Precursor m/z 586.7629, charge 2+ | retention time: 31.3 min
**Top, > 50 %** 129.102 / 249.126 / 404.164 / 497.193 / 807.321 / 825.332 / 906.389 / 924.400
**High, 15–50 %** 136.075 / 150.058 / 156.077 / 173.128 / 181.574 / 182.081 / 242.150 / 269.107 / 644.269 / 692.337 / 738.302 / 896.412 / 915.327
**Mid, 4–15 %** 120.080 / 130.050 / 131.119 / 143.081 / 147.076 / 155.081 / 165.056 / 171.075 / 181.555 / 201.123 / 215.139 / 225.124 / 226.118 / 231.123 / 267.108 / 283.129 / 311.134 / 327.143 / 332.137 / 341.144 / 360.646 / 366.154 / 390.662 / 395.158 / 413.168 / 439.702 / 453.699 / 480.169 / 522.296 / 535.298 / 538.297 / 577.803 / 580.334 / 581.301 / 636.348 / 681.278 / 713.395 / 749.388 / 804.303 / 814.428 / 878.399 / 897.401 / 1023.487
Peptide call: MHGGNPSGSVVM (0.99)
Monoisotopic mass: 1171.5114 Da
Error: -0.1 ppm
Protein: Heterogeneous nuclear ribonucleoprotein L-like (HNRNPLL, Q8WVV9)
Organism: Homo sapiens
Neutral mass: 1171.511 Da
Termini: one end was not made by the enzyme
Assigned peaks: 150.06 (y1), 249.13 (y2), 269.11 (b2), 497.19 (b5), 681.28 (b7), 341.14 (b7²⁺), 738.30 (b8), 825.33 (b9), 413.17 (b9²⁺), 924.40 (b10), 480.17 (b5-NH3), 332.14 (b7-H2O²⁺), 360.65 (b8-H2O²⁺), 807.32 (b9-H2O), 404.16 (b9-H2O²⁺), 906.39 (b10-H2O), 453.70 (b10-H2O²⁺), 366.15 (HGGN internal)

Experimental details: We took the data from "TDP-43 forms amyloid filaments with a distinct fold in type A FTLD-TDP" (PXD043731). The material is from Homo sapiens. For digestion, chymotrypsin was used. MS instrument: Orbitrap Eclipse | fragmentation: HCD.